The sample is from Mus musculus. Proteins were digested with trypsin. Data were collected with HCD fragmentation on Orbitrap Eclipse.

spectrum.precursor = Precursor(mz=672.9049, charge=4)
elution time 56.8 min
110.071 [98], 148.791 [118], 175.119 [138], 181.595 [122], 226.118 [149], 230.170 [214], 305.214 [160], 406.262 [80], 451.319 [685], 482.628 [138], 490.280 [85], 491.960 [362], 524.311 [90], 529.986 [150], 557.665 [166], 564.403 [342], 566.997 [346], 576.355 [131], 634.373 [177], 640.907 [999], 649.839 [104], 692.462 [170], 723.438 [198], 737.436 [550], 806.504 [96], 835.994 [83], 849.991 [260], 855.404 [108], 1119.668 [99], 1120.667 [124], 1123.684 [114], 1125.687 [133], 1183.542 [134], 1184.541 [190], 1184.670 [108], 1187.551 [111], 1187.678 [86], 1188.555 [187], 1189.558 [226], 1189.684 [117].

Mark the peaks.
[(451.319, "y_1 +K(+304.21)"), (564.403, "y_2 +L"), (692.462, "y_4 +GA"), (806.504, "y_5 +N"), (576.355, "b_4^2"), (737.436, "b_7^2 +PPQ"), (491.960, "b_7^3"), (524.311, "b_8^3 +P"), (849.991, "b_9^2 +Q"), (566.997, "b_9^3"), (305.214, "cleaved tag")]

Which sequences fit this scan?
(+304.21)-RK(+304.21)EEPPQPQLANGALK(+304.21)
Confidence in the match: high, 99%

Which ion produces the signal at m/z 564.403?
That peak, m/z 564.403, is y_2: the last 2 residues (LK), charge 1+.

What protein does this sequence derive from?
GEL complex subunit OPTI (Rab5if, Q9CQT9), residues 6 to 21.

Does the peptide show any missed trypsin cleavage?
2 in total, after R1 and K2.

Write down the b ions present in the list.
b4, b7, b8 and b9.